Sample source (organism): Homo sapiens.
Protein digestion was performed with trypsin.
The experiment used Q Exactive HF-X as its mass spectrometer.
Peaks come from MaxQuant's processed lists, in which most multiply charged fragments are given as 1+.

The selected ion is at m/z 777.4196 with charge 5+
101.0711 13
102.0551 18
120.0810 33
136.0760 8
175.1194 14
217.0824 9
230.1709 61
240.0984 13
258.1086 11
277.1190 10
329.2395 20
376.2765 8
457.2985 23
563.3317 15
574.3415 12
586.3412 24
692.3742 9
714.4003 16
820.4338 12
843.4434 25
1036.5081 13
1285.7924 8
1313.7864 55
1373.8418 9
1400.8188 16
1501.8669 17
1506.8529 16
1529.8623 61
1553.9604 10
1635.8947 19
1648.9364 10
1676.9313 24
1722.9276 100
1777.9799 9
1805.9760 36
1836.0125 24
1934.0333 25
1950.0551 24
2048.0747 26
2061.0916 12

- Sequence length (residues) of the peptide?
  The peptide is 26 residues long.

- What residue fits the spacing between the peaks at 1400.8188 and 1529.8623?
  gap=129.0435; residue=glutamate (E); residue mass=129.0426

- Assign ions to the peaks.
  {"175.1194": "y1", "563.3317": "y4", "692.3742": "y5", "820.4338": "y6", "1036.5081": "y8", "1506.8529": "y10", "1635.8947": "y11", "1722.9276": "y12", "1836.0125": "y13", "1950.0551": "y14", "329.2395": "b1", "457.2985": "b2", "586.3412": "b3", "714.4003": "b4", "843.4434": "b5", "1313.7864": "b7", "1400.8188": "b8", "1529.8623": "b9", "1676.9313": "b10", "1805.9760": "b11", "1934.0333": "b12", "2048.0747": "b13", "2061.0916": "y15-17", "1285.7924": "a7", "1501.8669": "a9", "1648.9364": "a10", "1777.9799": "a11", "217.0824": "internal SE", "240.0984": "internal QE-18", "258.1086": "internal QE", "277.1190": "internal EF", "574.3415": "internal K[+229.1629]SE", "101.0711": "imm. Q", "102.0551": "imm. E", "120.0810": "imm. F", "230.1709": "cleaved tag"}

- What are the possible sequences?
  1. [+229.1629]-VQEQELK[+229.1629]SEFEQNLSEK[+229.1629]LSEQELQFR	high

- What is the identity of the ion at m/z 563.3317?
  It is y4 at m/z 563.3317: the last 4 residues (LQFR), charge 1+.

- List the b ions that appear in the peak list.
  b1, b2, b3, b4, b5, b7, b8, b9, b10, b11, b12 and b13.

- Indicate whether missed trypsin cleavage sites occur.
  The missed-cleavage count is 2, with no cut after K7 and K17.